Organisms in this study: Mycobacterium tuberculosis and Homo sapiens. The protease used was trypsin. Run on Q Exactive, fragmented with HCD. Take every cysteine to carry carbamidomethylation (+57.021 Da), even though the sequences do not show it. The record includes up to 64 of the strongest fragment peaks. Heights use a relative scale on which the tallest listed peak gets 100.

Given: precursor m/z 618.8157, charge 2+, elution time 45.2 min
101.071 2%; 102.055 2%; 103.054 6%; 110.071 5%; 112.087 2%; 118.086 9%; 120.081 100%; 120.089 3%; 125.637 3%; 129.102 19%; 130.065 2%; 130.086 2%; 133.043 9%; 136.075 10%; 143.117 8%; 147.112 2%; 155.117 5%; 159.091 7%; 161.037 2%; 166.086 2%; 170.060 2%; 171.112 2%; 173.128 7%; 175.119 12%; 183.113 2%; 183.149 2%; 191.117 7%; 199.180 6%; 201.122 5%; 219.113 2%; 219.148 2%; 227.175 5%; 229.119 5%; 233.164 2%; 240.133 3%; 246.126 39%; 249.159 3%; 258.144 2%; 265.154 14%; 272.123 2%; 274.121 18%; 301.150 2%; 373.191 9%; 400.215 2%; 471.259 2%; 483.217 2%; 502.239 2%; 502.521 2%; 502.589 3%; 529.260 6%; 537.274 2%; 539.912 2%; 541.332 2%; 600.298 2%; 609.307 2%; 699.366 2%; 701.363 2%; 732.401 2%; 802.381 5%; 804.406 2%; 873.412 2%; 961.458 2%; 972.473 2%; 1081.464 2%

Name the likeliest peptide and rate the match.
CLVEKGDVAFV
Assignment confidence: almost certain, 98%

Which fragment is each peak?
{"imm E": 102.055, "y1": 118.086, "imm F": 120.081, "a1": 133.043, "internal-VA-CO": 143.117, "internal-VA": 171.112, "internal-AF-CO": 191.117, "internal-VE-CO": 201.122, "internal-AF": 219.113, "internal-VE": 229.119, "internal-EK-H2O": 240.133, "a2": 246.126, "internal-EK": 258.144, "y2": 265.154, "internal-GDV": 272.123, "b2": 274.121, "internal-KGD": 301.150, "b3": 373.191, "b4": 502.239, "b7": 802.381, "b9": 972.473}

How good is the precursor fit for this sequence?
The error is -4.2 ppm relative to the theoretical m/z of 618.8183.

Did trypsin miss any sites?
1, namely after K5.

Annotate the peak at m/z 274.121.
You are looking at b2 at m/z 274.121, which corresponds to the first 2 residues (CL), charge 1+.

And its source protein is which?
Serotransferrin (TF, P02787, Homo sapiens), residues 542 to 552 (shared; other genes: 1).